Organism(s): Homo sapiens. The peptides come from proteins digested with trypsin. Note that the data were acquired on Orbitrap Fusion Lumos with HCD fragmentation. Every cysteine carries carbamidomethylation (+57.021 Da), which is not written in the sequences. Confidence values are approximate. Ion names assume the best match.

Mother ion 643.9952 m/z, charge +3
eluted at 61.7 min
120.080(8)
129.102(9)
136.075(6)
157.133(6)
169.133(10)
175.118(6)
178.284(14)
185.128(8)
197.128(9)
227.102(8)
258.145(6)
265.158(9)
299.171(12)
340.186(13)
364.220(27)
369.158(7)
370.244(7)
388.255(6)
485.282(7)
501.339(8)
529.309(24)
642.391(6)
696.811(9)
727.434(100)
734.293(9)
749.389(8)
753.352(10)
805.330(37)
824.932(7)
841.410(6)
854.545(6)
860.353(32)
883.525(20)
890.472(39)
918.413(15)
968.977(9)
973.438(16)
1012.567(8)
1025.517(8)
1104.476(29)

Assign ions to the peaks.
727.434	y6
805.330	b7
1104.476	b10
364.220	y6(2+)
883.525	y8
918.413	b8
340.186	int(PEL)
169.133	int(VP-CO)
734.293	b6
197.128	int(VP)
129.102	y1-H2O
1012.567	y9
227.102	int(PE)
501.339	y4
185.128	int(AL)
370.244	y3-H2O
136.075	Y immonium
157.133	int(AL-CO)
258.145	y2-NH3
388.255	y3

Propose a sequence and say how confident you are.
YHNTSMALEGVPELLQK
Probability correct: 0.99

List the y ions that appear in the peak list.
y3, y4, y6, y8 and y9.